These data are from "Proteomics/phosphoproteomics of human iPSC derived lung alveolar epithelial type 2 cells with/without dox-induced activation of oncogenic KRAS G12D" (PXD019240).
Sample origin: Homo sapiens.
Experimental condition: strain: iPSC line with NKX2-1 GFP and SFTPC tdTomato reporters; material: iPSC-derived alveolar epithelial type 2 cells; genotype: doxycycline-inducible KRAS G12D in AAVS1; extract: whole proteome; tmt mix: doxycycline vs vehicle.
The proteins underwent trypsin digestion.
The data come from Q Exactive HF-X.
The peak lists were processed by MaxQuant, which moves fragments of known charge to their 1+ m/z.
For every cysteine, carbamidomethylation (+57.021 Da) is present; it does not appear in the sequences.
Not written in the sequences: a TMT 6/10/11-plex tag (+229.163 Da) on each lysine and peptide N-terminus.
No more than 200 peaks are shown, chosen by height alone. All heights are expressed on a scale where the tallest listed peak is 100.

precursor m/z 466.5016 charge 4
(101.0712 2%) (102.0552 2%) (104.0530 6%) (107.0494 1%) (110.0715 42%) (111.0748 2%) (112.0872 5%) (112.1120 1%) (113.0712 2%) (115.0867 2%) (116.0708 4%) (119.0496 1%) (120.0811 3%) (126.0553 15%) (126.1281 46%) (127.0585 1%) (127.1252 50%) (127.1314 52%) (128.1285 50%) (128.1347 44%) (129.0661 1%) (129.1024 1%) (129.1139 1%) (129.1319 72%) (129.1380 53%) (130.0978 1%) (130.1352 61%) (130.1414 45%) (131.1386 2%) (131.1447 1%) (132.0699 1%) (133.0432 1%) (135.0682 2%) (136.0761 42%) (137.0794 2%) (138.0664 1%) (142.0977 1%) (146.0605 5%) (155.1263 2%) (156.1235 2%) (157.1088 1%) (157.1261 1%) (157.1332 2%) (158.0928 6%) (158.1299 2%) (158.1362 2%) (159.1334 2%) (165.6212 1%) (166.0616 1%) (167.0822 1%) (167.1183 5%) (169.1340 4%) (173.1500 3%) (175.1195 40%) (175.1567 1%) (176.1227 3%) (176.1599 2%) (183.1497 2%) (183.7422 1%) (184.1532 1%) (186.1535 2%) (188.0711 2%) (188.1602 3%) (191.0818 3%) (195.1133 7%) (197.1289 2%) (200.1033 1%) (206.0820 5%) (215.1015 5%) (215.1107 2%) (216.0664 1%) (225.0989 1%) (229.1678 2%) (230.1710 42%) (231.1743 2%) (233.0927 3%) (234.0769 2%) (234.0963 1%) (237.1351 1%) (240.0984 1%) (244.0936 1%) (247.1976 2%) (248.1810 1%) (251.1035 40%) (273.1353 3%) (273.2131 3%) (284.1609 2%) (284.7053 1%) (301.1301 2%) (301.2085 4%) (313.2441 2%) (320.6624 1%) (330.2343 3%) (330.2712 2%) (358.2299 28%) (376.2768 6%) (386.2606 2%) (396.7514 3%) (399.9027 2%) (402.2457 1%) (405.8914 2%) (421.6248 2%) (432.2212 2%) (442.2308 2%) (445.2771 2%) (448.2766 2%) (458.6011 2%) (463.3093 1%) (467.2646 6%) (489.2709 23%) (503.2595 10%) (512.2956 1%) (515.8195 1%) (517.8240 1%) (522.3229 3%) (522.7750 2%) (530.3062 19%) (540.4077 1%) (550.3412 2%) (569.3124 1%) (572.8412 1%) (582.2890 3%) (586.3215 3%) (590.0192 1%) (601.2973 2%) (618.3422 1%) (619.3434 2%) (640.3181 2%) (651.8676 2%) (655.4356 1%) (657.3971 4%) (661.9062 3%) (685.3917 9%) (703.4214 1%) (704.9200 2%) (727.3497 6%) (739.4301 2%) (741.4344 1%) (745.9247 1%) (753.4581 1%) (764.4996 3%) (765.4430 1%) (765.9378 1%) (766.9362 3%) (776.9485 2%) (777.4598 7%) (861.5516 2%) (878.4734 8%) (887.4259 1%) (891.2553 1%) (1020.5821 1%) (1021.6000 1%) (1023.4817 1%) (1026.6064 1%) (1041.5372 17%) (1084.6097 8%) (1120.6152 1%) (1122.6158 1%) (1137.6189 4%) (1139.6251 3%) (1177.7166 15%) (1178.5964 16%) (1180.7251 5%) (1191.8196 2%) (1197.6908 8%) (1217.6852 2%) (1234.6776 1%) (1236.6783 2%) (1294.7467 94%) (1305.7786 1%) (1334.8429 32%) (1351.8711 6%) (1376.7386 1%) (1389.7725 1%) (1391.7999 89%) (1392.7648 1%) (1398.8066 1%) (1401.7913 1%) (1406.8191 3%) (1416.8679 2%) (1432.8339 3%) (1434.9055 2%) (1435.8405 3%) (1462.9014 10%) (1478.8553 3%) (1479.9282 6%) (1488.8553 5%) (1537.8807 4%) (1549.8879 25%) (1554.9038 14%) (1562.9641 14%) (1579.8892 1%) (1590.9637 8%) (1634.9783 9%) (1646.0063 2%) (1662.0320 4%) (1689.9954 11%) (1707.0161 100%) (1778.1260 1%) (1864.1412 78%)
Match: QMPVHYGCKER 0.98
Modified residues: only the fixed ones | Calculated mass: 1861.9697 Da | Precursor error: +4.1 ppm | Explained intensity: 47% | Backbone bonds with an ion: 7 of 10 | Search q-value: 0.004 | Measured neutral mass: 1861.977 Da
Peaks accounted for:
129.1319 reporter ion
130.1352 reporter ion
129.1380 reporter ion
127.1314 reporter ion
127.1252 reporter ion
128.1285 reporter ion
126.1281 reporter ion
130.1414 reporter ion
128.1347 reporter ion
136.0761 Y immonium
230.1710 cleaved tag
110.0715 H immonium
175.1195 y1
358.2299 b1
489.2709 b2
1041.5372 y6
1178.5964 y7
685.3917 b4
878.4734 y5
104.0530 M immonium
158.0928 y1-NH3
112.0872 R-NH3 immonium
657.3971 a4
330.2343 a1
586.3215 b3
176.1227 y1 isotope
231.1743 cleaved tag isotope
137.0794 Y immonium isotope
131.1386 reporter ion
111.0748 H immonium isotope
101.0712 Q immonium
102.0552 E immonium
157.1088 y1-H2O
133.0432 C(cam) immonium
131.1447 reporter ion
129.1139 R immonium